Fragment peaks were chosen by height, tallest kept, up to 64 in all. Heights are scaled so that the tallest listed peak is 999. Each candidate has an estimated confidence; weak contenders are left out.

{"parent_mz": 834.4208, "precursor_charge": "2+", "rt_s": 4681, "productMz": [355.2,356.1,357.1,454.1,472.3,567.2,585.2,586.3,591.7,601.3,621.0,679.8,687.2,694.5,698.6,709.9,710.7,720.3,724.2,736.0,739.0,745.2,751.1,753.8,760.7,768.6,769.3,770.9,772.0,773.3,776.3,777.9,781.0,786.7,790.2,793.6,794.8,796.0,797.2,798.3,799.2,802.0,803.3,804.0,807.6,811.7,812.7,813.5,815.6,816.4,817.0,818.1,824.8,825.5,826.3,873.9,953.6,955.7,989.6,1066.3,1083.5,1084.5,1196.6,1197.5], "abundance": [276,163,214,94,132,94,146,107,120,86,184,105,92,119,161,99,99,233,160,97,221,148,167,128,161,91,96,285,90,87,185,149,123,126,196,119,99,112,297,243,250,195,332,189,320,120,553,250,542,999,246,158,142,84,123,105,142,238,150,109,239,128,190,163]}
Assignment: EDQVIQLM(+31.99)NAIFSK
Certainty: 40%
Runners-up: anything else, 60%
Neutral mass: 1666.827 Da
Assigned peaks:
mz,ion
1083.5,y9
1196.6,y10
472.3,b4
585.2,b5
989.6,b8
355.2,b3-H2O
454.1,b4-H2O
567.2,b5-H2O
1084.5,y9 13C
1197.5,y10 13C

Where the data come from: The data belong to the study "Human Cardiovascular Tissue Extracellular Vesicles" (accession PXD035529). The study characterises the proteome of tissue-entrapped extracellular vesicles from human cardiovascular tissues to understand their role in vascular and valvular calcification. Vesicles were isolated from carotid arteries (endarterectomy tissue) and aortic valves, both normal and diseased, by enzymatic digestion, serial ultracentrifugation and density-gradient separation. Conditions of this sample: organism: Homo sapiens; material: carotid artery tissue extracellular vesicles. Protease: trypsin. MS/MS on Orbitrap Fusion Lumos, fragmentation by CID. Fragments were measured at unit resolution, so match them within 0.5 m/z.